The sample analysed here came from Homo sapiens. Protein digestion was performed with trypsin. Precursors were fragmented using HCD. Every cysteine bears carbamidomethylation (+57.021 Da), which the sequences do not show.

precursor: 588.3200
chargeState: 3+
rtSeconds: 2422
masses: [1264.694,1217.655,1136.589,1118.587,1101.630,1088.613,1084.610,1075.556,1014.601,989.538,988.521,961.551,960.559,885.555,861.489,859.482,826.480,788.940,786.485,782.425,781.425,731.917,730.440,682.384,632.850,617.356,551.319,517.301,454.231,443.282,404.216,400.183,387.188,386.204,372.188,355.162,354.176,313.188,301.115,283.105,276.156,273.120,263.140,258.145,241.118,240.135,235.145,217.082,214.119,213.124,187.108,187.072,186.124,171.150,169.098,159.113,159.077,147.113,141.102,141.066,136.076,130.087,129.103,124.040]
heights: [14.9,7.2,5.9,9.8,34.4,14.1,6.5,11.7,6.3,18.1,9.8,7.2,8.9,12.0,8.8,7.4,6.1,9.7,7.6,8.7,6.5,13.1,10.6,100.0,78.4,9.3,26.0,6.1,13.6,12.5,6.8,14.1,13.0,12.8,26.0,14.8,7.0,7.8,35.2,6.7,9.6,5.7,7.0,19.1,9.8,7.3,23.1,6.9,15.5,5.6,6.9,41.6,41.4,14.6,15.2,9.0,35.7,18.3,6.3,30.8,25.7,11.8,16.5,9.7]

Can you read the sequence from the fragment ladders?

A precursor at m/z 588.3200 with charge 3+ means a neutral mass of 1761.938 Da.

We read the y series from the C-terminus, starting from water plus a proton (19.018):
y1 147.113: +128.095 = K
y2 276.156: +129.043 = E
y3 404.216: +128.060 = Q
y4 517.301: +113.085 = L/I
y6 786.485: +269.184 = maybe L/I + R; order not shown
y7 885.555: +99.070 = V
y8 1014.601: +129.046 = E
y9 1101.630: +87.029 = S
y10 1264.694: +163.064 = Y
Spacing between the final y ion and MH+: 498.25 = a gap, left open

Starting from a proton (1.007), the b series reads from the N-terminus:
b(n) 187.072: +186.065 = maybe W, or A + D, or E + G; order not shown
b(n) 301.115: +114.043 = N
b(n) 400.183: +99.068 = V

From b 400.183, y 1264.694 and the neutral mass: 99.08 = V

What the steps support is [186.065]NVVYSEV[269.184]LQEK; they leave the rest open. L is written for L/I.

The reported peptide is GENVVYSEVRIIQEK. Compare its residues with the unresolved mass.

186.065 Da is GE, whose residues add up to 186.064.
269.184 Da is RI, whose residues add up to 269.185.
Whole peptide: calculated 1761.926 Da, measured 1761.938.

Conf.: 90%
Annotated peaks:
129.103 y1-H2O
130.087 y1-NH3
136.076 Y immonium
147.113 y1
159.077 a2
186.124 internal NV-CO
187.072 b2
214.119 internal NV
217.082 internal SE
235.145 internal VY-CO
258.145 y2-H2O
263.140 internal VY
273.120 a3
276.156 y2
283.105 b3-H2O
301.115 b3
313.188 internal NVV
372.188 a4
386.204 y3-H2O
387.188 y3-NH3
400.183 b4
404.216 y3
443.282 y7(2+)
517.301 y4
551.319 y9(2+)
632.850 y10(2+)
682.384 y11(2+)
731.917 y12(2+)
786.485 y6
788.940 y13(2+)
885.555 y7
1014.601 y8
1084.610 y9-NH3
1101.630 y9
1264.694 y10